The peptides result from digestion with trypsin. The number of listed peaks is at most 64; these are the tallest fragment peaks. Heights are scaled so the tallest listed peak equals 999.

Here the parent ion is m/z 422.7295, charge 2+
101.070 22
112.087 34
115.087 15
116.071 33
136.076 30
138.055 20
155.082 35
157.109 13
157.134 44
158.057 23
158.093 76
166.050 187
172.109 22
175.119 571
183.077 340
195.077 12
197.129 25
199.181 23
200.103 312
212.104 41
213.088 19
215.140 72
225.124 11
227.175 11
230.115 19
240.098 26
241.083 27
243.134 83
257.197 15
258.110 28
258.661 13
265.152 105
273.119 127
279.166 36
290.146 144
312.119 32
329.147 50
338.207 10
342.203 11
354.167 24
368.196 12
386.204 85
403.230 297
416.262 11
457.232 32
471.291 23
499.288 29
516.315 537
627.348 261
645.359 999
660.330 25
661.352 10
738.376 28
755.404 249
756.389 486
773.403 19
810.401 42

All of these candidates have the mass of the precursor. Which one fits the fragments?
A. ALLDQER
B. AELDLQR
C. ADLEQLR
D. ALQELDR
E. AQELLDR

E. Matching b and y ions: 3 for A, 3 for B, 3 for C, 5 for D and 8 for E.

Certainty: 99%
Fragment annotation:
  645.359 y5
  175.119 y1
  516.315 y4
  756.389 y6-NH3
  183.077 b2-NH3
  200.103 b2
  403.230 y3
  627.348 y5-H2O
  755.404 y6-H2O
  290.146 y2
  273.119 y2-NH3
  386.204 y3-NH3
  243.134 internal EL
  158.093 y1-NH3
  215.140 internal EL-CO
  329.147 b3
  112.087 imm. R-NH3
  312.119 b3-NH3
  499.288 y4-NH3
  258.110 internal QE
  240.098 internal QE-H2O
  199.181 internal LL-CO
  101.070 imm. Q
  172.109 a2
  230.115 internal QE-CO
  258.661 y4²⁺
  157.109 y1-H2O
  342.203 internal LLD
  225.124 internal EL-H2O
  227.175 internal LL